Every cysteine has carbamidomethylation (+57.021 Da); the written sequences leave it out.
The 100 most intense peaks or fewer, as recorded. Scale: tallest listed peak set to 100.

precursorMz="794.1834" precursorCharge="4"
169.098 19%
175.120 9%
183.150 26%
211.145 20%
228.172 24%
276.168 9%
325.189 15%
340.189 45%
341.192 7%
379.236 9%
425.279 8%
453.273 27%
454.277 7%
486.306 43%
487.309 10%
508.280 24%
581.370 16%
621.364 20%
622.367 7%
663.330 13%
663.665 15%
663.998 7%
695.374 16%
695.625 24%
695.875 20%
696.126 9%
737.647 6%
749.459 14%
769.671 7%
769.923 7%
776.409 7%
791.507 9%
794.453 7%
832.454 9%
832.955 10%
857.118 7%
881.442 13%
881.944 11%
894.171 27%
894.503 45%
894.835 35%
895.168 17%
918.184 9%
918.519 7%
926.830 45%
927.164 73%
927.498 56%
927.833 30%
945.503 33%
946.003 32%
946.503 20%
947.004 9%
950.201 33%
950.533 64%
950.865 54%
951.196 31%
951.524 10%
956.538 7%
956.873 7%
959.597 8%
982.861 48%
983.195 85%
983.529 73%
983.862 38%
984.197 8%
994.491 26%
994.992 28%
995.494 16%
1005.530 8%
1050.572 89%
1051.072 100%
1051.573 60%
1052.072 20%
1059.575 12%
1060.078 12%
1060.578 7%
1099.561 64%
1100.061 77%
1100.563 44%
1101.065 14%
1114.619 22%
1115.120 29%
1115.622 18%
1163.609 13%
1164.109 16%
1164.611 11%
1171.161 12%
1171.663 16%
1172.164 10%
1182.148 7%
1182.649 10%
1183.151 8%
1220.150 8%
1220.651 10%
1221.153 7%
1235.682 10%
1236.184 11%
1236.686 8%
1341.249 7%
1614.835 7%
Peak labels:
| m/z | ion |
|---|---|
| 169.098 | PA internal |
| 175.120 | y1 |
| 211.145 | b2-NH3 |
| 228.172 | b2 |
| 276.168 | y2 |
| 340.189 | PLE internal |
| 341.192 | PLE internal+i |
| 379.236 | b4-NH3 |
| 453.273 | PLEI internal |
| 454.277 | PLEI internal+i |
| 486.306 | y4 |
| 487.309 | y4+i |
| 508.280 | PAPLE internal |
| 581.370 | PLEIK internal |
| 621.364 | PAPLEI internal |
| 622.367 | PAPLEI internal+i |
| 663.330 | y16³⁺ |
| 663.665 | y16³⁺+i |
| 663.998 | y16³⁺+2i |
| 832.454 | y14-H3PO4²⁺ |
| 832.955 | y14-H3PO4²⁺+i |
| 881.442 | y14²⁺ |
| 881.944 | y14²⁺+i |
| 926.830 | y23³⁺ |
| 927.164 | y23³⁺+i |
| 927.498 | y23³⁺+2i |
| 927.833 | y23³⁺+3i |
| 945.503 | y16-H3PO4²⁺ |
| 946.003 | y16-H3PO4²⁺+i |
| 946.503 | y16-H3PO4²⁺+2i |
| 947.004 | y16-H3PO4²⁺+3i |
| 959.597 | b9-NH3 |
| 982.861 | y25³⁺ |
| 983.195 | y25³⁺+i |
| 983.529 | y25³⁺+2i |
| 983.862 | y25³⁺+3i |
| 994.491 | y16²⁺ |
| 994.992 | y16²⁺+i |
| 995.494 | y16²⁺+2i |
| 1005.530 | y8 |
| 1050.572 | y18-H3PO4²⁺ |
| 1051.072 | y18-H3PO4²⁺+i |
| 1051.573 | y18-H3PO4²⁺+2i |
| 1052.072 | y18-H3PO4²⁺+3i |
| 1099.561 | y18²⁺ |
| 1100.061 | y18²⁺+i |
| 1100.563 | y18²⁺+2i |
| 1101.065 | y18²⁺+3i |
| 1114.619 | y19-H3PO4²⁺ |
| 1115.120 | y19-H3PO4²⁺+i |
| 1115.622 | y19-H3PO4²⁺+2i |
| 1163.609 | y19²⁺ |
| 1164.109 | y19²⁺+i |
| 1164.611 | y19²⁺+2i |
| 1171.161 | y20-H3PO4²⁺ |
| 1171.663 | y20-H3PO4²⁺+i |
| 1172.164 | y20-H3PO4²⁺+2i |
| 1220.150 | y20²⁺ |
| 1220.651 | y20²⁺+i |
| 1221.153 | y20²⁺+2i |
| 1235.682 | y21-H3PO4²⁺ |
| 1236.184 | y21-H3PO4²⁺+i |
| 1236.686 | y21-H3PO4²⁺+2i |
Proposed peptides:
1. VKPAPLEIKPLPEWEELQAPVRS[Phospho]PITR, probability 0.99
Formula: C143H234N37O42P
Mass error: -0.2 ppm
Backbone bonds with an ion: 11 of 26
Observed mass: 3172.704 Da

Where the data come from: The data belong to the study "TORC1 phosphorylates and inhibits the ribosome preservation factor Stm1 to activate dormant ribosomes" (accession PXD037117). The study covers Saccharomyces cerevisiae and Homo sapiens. Conditions of this sample: extract: phosphopeptides (Fe(III)-IMAC enrichment). Measurements were performed with Orbitrap Fusion Lumos as the instrument.